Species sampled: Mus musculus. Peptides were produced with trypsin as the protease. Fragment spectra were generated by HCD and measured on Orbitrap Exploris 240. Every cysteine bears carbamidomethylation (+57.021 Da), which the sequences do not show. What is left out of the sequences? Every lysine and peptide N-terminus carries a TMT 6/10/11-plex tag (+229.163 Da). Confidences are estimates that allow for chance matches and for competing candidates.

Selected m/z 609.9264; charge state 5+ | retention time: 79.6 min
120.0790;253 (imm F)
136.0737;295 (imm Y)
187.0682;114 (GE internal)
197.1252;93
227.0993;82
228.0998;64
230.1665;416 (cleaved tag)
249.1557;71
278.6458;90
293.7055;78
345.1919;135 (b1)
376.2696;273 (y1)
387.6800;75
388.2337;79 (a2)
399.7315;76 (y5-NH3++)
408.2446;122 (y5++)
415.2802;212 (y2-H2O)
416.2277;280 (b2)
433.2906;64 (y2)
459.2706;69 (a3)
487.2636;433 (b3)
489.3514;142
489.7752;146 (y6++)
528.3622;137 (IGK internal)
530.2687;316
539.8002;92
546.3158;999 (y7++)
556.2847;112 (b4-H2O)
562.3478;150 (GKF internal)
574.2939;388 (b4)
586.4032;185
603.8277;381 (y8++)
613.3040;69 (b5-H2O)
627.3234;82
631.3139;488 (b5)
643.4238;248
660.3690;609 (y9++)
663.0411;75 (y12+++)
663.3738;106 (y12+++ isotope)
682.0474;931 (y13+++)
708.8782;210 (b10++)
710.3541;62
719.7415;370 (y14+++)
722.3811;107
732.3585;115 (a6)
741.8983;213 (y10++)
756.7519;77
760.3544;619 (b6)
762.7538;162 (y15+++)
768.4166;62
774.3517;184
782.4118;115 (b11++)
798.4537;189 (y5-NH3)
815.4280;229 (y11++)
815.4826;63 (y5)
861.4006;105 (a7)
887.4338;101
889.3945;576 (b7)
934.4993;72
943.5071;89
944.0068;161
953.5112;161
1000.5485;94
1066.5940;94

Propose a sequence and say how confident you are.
{"DAASGEEIGKFYLDLYPREGK": "firm"}

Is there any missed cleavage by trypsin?
The count is 2, after K10 and R18.